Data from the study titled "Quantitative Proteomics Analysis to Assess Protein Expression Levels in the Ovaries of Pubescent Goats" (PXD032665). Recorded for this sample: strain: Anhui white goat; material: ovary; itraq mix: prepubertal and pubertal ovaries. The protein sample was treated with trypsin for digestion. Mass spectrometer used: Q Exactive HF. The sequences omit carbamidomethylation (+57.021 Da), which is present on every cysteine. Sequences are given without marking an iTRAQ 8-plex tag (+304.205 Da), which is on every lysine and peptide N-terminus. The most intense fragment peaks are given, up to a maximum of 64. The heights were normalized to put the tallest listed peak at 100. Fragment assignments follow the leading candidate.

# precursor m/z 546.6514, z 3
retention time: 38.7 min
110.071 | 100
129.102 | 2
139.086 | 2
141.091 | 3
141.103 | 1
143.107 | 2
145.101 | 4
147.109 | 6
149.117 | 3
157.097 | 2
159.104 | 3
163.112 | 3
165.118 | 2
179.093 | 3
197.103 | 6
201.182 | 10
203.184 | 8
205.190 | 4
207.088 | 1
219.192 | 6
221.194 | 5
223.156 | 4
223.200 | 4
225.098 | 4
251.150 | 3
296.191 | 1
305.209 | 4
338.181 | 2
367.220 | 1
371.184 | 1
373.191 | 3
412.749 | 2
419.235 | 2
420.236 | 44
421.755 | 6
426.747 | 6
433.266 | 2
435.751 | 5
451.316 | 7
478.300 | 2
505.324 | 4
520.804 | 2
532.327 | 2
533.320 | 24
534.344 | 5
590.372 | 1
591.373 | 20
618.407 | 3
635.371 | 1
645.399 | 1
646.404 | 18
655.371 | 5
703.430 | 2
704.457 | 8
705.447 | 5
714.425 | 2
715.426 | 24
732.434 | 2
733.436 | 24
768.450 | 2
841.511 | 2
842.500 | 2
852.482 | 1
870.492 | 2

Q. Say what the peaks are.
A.
| m/z | ion |
|---|---|
| 451.316 | y1 |
| 655.371 | y3 |
| 768.450 | y4 |
| 420.236 | b1 |
| 533.320 | b2 |
| 646.404 | b3 |
| 733.436 | b4 |
| 870.492 | b5 |
| 435.751 | b5++ |
| 520.804 | b7++ |
| 591.373 | y3-CH4SO |
| 704.457 | y4-CH4SO |
| 841.511 | y5-CH4SO |
| 715.426 | b4-H2O |
| 852.482 | b5-H2O |
| 426.747 | b5-H2O++ |
| 505.324 | a2 |
| 618.407 | a3 |
| 842.500 | a5 |
| 197.103 | int. SH-CO |
| 207.088 | int. SH-H2O |
| 223.156 | int. HL-CO |
| 225.098 | int. SH |
| 251.150 | int. HL |
| 338.181 | int. LSH |
| 110.071 | imm H |
| 305.209 | cleaved tag |

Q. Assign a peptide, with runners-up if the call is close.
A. DILSHLGM(+15.99)K
How sure: 99%
Other contenders: none found

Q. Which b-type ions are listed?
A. b1, b2, b3, b4, b5 and b7.

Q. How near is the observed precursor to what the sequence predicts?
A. Theoretical m/z 546.6550; mass error -6.6 ppm.

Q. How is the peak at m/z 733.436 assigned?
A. m/z 733.436 is identified as b4, representing the first 4 residues (DILS), charge 1+.